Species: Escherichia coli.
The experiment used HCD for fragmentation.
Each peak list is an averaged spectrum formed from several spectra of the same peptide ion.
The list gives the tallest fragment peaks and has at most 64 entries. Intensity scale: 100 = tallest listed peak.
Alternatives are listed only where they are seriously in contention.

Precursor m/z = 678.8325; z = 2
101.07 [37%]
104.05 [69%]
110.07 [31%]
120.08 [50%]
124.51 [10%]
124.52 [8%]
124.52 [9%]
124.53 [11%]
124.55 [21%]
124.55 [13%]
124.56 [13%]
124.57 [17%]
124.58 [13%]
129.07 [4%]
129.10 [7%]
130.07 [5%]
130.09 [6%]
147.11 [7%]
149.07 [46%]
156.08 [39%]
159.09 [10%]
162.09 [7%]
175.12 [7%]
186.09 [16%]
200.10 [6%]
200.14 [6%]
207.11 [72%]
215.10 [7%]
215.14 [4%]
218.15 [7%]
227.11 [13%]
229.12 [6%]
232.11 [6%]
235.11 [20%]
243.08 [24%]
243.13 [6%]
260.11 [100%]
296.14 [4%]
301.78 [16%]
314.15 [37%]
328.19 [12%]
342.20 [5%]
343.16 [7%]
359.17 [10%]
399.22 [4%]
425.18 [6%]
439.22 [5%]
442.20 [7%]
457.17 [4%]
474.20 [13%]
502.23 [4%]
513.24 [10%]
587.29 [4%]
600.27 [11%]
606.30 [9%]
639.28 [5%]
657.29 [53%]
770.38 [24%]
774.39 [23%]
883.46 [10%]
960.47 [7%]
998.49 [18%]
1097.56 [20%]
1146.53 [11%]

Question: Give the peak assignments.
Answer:
101.07  immonium Q
104.05  immonium M
110.07  immonium H
156.08  y(1)
200.10  int AQ
215.10  int VD
227.11  y(2)
229.12  int DL
232.11  a(2)
243.08  b(2)-NH3
260.11  b(2)
296.14  y(3)-H2O
314.15  y(3)
328.19  int VDL
342.20  int DLL
343.16  int QVD
359.17  b(3)
399.22  int DLLG
425.18  y(4)-NH3
442.20  y(4)
457.17  b(4)-NH3
474.20  b(4)
513.24  y(5)
587.29  b(5)
600.27  y(6)
639.28  y(7)-H2O
657.29  y(7)
770.38  y(8)
883.46  y(9)
998.49  y(10)
1097.56  y(11)

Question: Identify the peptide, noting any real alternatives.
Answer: MQVDLLGSAQSAH
How sure: 0.99

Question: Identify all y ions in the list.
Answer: y1, y2, y3, y4, y5, y6, y7, y8, y9, y10 and y11.

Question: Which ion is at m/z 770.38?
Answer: m/z 770.38 is assigned as y(8), that is, the last 8 residues (LGSAQSAH), charge 1+.

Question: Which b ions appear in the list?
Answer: b2, b3, b4 and b5.

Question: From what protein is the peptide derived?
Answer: Hydroxyethylthiazole kinase (thiM, P76423), residues 1 to 13.